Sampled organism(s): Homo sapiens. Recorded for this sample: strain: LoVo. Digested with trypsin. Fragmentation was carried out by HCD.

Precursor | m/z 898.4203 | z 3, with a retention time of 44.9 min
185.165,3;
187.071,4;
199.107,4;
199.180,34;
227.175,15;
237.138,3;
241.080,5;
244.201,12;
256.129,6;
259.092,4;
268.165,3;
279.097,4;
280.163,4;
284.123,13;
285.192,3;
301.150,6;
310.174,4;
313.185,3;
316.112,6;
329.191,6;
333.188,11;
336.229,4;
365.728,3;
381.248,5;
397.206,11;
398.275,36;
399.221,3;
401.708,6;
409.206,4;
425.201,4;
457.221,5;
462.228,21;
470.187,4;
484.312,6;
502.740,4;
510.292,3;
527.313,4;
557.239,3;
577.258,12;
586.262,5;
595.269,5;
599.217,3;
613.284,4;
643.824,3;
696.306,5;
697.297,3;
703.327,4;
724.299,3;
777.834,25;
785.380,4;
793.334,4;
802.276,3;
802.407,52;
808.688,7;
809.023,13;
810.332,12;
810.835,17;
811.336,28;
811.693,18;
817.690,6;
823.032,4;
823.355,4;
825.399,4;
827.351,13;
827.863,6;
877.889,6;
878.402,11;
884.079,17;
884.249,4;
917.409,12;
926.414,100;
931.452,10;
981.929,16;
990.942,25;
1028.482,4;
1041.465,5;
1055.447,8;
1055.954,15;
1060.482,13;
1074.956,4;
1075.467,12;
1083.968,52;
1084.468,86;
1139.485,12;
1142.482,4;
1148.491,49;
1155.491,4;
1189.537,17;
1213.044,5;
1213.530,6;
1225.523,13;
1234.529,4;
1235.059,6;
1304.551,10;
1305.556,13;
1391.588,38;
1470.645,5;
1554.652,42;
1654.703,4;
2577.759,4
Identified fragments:
int. EG: 187.07
int. PT: 199.11
int. EE-H2O: 241.08
int. EE: 259.09
int. EGE: 316.11
y3: 333.19
b3-NH3: 381.25
b3: 398.28
y7++: 401.71
y8-H2O++: 457.22
y4: 462.23
b4-NH3: 510.29
b4: 527.31
y5: 577.26
y10-H2O++: 586.26
y10++: 595.27
y12++: 696.31
y13++: 777.83
y7-NH3: 785.38
y7: 802.41
y21+++: 808.69
y21+++ M+1: 809.02
b7-NH3: 825.40
y14++: 827.35
y15++: 877.89
y16-H2O++: 917.41
y16++: 926.41
y8: 931.45
y17-H2O++: 981.93
y17++: 990.94
y18++: 1055.45
y18++ M+1: 1055.95
y9: 1060.48
y19-H2O++: 1074.96
y19-NH3++: 1075.47
y19++: 1083.97
y19++ M+1: 1084.47
y20-H2O++: 1139.49
y20++: 1148.49
y10: 1189.54
y11: 1304.55
y11 M+1: 1305.56
y12: 1391.59
y13: 1554.65
Candidate: (carb)-LLKEGEEPTVYSDEEEPKDESAR
Reliability: 90%
Alternative assignments: LLK(carb)EGEEPTVYSDEEEPKDESAR, probability 5%
The peaks do not settle the modification site.
Modified residues: carbamylation on the N-terminus
Molecular formula: C113H177N29O47
Theoretical neutral mass: 2692.2352 Da
Mass error: +1.4 ppm
Bonds covered: 18 of 22
From protein: Membrane-associated progesterone receptor component 1 (PGRMC1, O00264)
Organism: Homo sapiens
Neutral mass: 2692.239 Da